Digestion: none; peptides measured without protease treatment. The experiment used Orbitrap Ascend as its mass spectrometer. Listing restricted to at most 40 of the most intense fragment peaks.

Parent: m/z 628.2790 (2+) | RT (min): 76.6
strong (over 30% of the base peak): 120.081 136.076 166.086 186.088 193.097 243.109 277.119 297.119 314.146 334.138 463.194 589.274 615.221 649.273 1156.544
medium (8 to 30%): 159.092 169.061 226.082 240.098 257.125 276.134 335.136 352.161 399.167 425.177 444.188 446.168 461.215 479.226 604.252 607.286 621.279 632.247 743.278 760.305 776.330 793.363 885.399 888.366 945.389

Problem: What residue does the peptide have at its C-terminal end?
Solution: Phenylalanine [F].

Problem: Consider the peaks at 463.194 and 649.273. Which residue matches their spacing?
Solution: Between the peaks lies a gap of 186.079, matching tryptophan (W), for which the residue mass is 186.079.

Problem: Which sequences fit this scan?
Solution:
1. GYNQWQQGQF (99%)

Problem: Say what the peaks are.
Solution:
- y1, 166.086
- y4, 479.226
- y5, 607.286
- y6, 793.363
- b3, 335.136
- b4, 463.194
- b5, 649.273
- y2-18, 276.134
- y2-17, 277.119
- y3-17, 334.138
- y4-18, 461.215
- y6-17, 776.330
- b4-17, 446.168
- b5-17, 632.247
- b6-17, 760.305
- b7-17, 888.366
- b8-17, 945.389
- a2, 193.097
- a5, 621.279
- int(QG), 186.088
- int(NQ), 243.109
- int(QQ), 257.125
- int(QQG), 314.146
- imm F, 120.081
- imm Y, 136.076
- imm W, 159.092

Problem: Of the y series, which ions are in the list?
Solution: y1, y4, y5 and y6.

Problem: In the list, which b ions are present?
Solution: b3, b4 and b5.

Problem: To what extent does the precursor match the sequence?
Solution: The expected m/z is 628.2782, making the error +1.3 ppm.

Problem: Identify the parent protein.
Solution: Heterogeneous nuclear ribonucleoprotein U (HNRNPU, Q00839), residues 801 to 810.